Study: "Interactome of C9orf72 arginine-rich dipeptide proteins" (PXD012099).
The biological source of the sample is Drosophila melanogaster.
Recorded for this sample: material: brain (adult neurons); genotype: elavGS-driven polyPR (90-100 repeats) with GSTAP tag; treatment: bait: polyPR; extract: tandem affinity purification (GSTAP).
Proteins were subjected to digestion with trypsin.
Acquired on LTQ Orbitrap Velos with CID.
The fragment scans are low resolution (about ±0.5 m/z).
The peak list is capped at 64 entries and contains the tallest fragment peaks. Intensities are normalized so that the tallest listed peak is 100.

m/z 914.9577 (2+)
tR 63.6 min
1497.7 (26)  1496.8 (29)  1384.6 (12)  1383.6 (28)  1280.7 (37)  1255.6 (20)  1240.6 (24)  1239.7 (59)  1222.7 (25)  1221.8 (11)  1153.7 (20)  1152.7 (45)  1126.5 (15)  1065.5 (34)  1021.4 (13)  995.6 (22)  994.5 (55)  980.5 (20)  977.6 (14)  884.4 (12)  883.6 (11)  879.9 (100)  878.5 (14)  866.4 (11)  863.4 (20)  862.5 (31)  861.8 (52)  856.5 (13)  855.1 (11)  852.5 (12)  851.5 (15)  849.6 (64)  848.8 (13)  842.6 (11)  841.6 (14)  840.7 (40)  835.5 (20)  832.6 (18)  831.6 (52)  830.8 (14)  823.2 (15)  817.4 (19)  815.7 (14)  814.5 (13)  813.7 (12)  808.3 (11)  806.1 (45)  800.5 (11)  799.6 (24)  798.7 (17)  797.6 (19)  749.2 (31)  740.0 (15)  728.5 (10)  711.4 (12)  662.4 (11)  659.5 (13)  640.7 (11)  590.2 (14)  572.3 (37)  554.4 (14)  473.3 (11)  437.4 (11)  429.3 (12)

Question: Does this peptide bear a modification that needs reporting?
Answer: No, nothing to report.

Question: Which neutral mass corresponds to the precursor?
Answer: 1827.901 Da; that is (m/z − 1.00728) times 2.

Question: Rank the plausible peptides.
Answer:
#1 GGGFATVSSAYKEQLNSL (99%)

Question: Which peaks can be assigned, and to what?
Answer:
429.3,y4-NH3
473.3,b6-H2O
572.3,b7-H2O
590.2,b7
659.5,b8-H2O
749.2,b15 2+
806.1,b16 2+
814.5,y7-NH3
817.4,b10-H2O
831.6,y7
832.6,y7 isotope
835.5,b10
849.6,b17 2+
977.6,y8-NH3
980.5,b11-H2O
994.5,y8
995.6,y8 isotope
1065.5,y9
1126.5,b12
1152.7,y10
1153.7,y10 isotope
1222.7,y11-NH3
1239.7,y11
1240.6,y11 isotope
1255.6,b13
1383.6,b14
1384.6,b14 isotope
1496.8,b15
1497.7,b15 isotope

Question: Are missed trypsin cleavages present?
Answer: The enzyme failed to cut after K12, giving a count of 1.

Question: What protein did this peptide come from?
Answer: Myosin heavy chain, muscle (Mhc, P05661), residues 642 to 659 (not unique: other genes encoding it, 2).

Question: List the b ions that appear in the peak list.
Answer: b7, b10, b12, b13, b14, b15, b16 and b17.

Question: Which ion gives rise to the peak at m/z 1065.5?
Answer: m/z 1065.5 is due to y9, that is, the last 9 residues (AYKEQLNSL), charge 1+.